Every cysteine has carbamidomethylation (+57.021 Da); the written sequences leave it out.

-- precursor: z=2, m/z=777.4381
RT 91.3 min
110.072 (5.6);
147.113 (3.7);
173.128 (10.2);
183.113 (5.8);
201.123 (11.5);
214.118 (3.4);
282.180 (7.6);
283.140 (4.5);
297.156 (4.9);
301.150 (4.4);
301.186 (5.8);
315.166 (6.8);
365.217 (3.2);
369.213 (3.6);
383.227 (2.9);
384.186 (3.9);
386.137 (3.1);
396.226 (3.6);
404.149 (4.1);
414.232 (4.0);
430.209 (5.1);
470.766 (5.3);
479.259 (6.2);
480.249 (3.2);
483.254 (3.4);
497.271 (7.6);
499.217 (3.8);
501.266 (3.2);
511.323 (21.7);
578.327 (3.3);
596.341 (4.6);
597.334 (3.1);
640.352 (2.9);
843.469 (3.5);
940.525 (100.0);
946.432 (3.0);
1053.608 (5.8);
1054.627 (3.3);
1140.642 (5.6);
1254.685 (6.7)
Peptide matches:
  VTVNSLPGFQPIGPK (99%)
PTMs: none; Monoisotopic mass: 1552.8613 Da; Matched intensity: 80%; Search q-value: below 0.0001; Protein: Purkinje cell protein 2 (Pcp2, P12660); Species: Mus musculus
Labelled peaks:
110.072 (5.6) (unknown);
147.113 (3.7) (y1+);
173.128 (10.2) (a2+);
183.113 (5.8) (b2-H2O+);
201.123 (11.5) (b2+);
214.118 (3.4) (internal-VN);
282.180 (7.6) (b3-H2O+);
283.140 (4.5) (internal-VNS-H2O);
297.156 (4.9) (internal-TVN-H2O);
301.150 (4.4) (internal-VNS);
301.186 (5.8) (y3+);
315.166 (6.8) (internal-TVN);
365.217 (3.2) (internal-PIGP);
369.213 (3.6) (unknown);
383.227 (2.9) (unknown);
384.186 (3.9) (unknown);
386.137 (3.1) (unknown);
396.226 (3.6) (b4-H2O+);
404.149 (4.1) (unknown);
414.232 (4.0) (b4+);
430.209 (5.1) (internal-PGFQ);
470.766 (5.3) (y9++);
479.259 (6.2) (unknown);
480.249 (3.2) (unknown);
483.254 (3.4) (b5-H2O+);
497.271 (7.6) (unknown);
499.217 (3.8) (unknown);
501.266 (3.2) (b5+);
511.323 (21.7) (y5+);
578.327 (3.3) (unknown);
596.341 (4.6) (b6-H2O+);
597.334 (3.1) (unknown);
640.352 (2.9) (unknown);
843.469 (3.5) (y8+);
940.525 (100.0) (y9+);
946.432 (3.0) (unknown);
1053.608 (5.8) (y10+);
1054.627 (3.3) (unknown);
1140.642 (5.6) (y11+);
1254.685 (6.7) (y12+)

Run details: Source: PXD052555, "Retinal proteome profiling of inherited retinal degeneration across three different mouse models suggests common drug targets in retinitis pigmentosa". Material from Mus musculus was analysed. Sample conditions: material: retina; genotype: wild type; health: healthy; time: postnatal day 38; setting: dark rearing to postnatal day 28, then cyclic light rearing for 9 days; sex: male. Proteins were cut into peptides with trypsin. The fragmentation method was HCD, and the measurements were made on Q Exactive.